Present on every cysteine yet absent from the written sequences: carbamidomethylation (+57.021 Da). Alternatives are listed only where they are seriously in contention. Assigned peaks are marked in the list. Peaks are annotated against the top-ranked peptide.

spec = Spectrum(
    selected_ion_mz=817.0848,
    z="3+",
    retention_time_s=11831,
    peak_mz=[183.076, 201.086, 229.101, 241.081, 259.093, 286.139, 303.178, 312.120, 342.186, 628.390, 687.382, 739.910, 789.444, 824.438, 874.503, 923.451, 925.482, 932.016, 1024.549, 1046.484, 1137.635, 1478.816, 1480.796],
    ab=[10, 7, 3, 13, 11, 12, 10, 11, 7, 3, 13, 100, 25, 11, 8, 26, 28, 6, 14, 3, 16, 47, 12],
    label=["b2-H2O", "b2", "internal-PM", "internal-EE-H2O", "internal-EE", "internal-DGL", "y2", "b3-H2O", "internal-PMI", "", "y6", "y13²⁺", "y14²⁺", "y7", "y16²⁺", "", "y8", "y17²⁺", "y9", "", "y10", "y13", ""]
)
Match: EAEEQDGLVPMILVTHGVVEQR 0.99
PTMs: none
Explained intensity: 89%
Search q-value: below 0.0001
Species: Pseudomonas putida
Stretches of unproven order: E1-A2, E3-Q5, G7-L8, P10-I12, G17-E20, Q21-R22

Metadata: This sample is of Pseudomonas putida KT2440 origin. Experimental condition: strain: PaW85 (KT2440 isogenic); material: whole cells; genotype: truA deletion; medium: M9 glucose + casamino acids; time: mid-log phase. Proteins were subjected to digestion with trypsin. Which instrument? LTQ Orbitrap XL.